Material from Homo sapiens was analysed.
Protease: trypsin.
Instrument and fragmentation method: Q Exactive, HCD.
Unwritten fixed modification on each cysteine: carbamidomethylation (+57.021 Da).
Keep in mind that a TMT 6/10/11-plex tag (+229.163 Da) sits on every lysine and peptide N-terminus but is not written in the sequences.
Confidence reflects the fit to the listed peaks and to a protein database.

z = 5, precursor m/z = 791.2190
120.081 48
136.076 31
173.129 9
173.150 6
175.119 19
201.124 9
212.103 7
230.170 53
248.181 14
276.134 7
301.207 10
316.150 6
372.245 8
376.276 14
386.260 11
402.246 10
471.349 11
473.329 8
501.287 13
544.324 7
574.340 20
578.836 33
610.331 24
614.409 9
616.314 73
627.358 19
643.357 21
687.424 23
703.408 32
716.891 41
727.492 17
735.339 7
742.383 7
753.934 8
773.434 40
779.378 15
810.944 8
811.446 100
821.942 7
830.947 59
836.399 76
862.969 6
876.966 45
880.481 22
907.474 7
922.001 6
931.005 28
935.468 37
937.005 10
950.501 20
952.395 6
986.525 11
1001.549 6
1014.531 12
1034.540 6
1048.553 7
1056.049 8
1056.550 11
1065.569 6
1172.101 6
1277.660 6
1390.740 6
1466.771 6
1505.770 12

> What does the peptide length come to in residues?
The peptide is 29 residues long.

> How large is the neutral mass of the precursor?
M = (m/z − 1.00728) × 5 = 3951.059 Da.

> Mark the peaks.
120.081 immonium F | 136.076 immonium Y | 173.129 int(TV-CO) | 175.119 y1+ | 201.124 int(TV) | 230.170 intact tag | 276.134 int(FQ) | 301.207 b1+ | 316.150 int(TVD) | 372.245 b2+ | 402.246 y3+ | 471.349 int(IK) | 501.287 b3+ | 544.324 y5+ | 574.340 int(KTD) | 616.314 b4+ | 627.358 y6-CH4SO+ | 687.424 int(IKTD) | 703.408 b9++ | 742.383 y7-CH4SO+ | 753.934 b10++ | 779.378 b5+ | 811.446 b11++ | 836.399 b6+ | 876.966 b12++ | 907.474 a7+ | 935.468 b7+ | 950.501 b13++ | 1014.531 b14++ | 1048.553 b8+ | 1056.049 b15-H2O++ | 1056.550 b15-NH3++ | 1172.101 b17++

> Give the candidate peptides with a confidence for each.
1. AAEDYGVIKTDMFQTVDLFEGKDM(+15.99)AAVQR | 90%

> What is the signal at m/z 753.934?
The peak at m/z 753.934 is assigned to b10++, which represents the first 10 residues (AAEDYGVIKT), charge 2+.

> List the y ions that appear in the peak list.
y1, y3 and y5.